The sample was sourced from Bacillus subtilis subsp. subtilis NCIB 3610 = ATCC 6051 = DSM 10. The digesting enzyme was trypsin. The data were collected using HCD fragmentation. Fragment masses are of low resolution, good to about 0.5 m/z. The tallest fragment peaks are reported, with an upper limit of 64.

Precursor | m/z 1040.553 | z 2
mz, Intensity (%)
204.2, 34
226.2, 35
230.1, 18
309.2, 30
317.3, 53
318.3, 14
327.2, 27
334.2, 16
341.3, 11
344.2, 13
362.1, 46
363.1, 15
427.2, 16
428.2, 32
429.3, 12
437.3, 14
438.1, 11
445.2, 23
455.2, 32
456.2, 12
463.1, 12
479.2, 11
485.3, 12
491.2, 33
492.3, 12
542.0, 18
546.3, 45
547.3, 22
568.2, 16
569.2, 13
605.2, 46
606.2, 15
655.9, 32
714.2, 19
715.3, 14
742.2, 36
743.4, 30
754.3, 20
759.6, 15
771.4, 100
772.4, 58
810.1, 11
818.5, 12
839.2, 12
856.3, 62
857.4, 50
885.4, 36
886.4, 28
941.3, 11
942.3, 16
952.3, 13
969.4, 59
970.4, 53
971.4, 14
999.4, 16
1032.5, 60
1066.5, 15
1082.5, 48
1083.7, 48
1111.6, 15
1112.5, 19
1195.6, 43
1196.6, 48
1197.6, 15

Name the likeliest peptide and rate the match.
[-17.0265]-QLHENHNILLNPQTQLGK [secure]

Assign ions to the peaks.
204.2,y2
317.3,y3
334.2,a3
344.2,b3-H2O
362.1,b3
363.1,b3 M+1
427.2,y4-H2O
445.2,y4
491.2,b4
492.3,b4 M+1
546.3,y5
605.2,b5
606.2,b5 M+1
714.2,a6
742.2,b6
754.3,y7-NH3
771.4,y7
772.4,y7 M+1
818.5,b14++
839.2,b7-NH3
856.3,b7
885.4,y8
952.3,b8-NH3
969.4,b8
1032.5,p-NH3++
1082.5,b9
1111.6,y10
1195.6,b10

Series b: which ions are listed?
b3, b4, b5, b6, b7, b8, b9, b10 and b14.

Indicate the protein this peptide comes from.
Kanosamine-6-phosphate phosphatase (ntdB, O07565), residues 130 to 147.